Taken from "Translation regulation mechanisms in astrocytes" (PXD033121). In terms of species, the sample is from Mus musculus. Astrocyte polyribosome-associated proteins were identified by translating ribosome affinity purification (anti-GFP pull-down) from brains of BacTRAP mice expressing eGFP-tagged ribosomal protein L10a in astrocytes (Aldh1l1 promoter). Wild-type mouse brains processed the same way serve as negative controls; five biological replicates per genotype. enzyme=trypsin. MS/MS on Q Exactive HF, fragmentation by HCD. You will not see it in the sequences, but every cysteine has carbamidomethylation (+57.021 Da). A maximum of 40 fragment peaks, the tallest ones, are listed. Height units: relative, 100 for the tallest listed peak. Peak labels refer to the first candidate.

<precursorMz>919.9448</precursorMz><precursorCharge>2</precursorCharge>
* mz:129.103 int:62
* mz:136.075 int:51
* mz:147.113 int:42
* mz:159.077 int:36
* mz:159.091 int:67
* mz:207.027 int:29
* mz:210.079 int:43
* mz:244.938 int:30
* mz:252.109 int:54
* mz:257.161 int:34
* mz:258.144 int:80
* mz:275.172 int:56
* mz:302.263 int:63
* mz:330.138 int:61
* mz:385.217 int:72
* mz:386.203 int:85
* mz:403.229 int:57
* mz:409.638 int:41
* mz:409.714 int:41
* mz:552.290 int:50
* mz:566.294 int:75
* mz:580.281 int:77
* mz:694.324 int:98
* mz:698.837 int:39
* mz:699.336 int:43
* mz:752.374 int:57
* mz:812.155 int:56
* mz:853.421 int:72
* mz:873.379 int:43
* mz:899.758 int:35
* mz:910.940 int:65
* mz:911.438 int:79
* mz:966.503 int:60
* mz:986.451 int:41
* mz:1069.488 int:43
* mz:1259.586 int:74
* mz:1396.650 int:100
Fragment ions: -
Peptide call: no reliable match
Precursor neutral mass: 1837.875 Da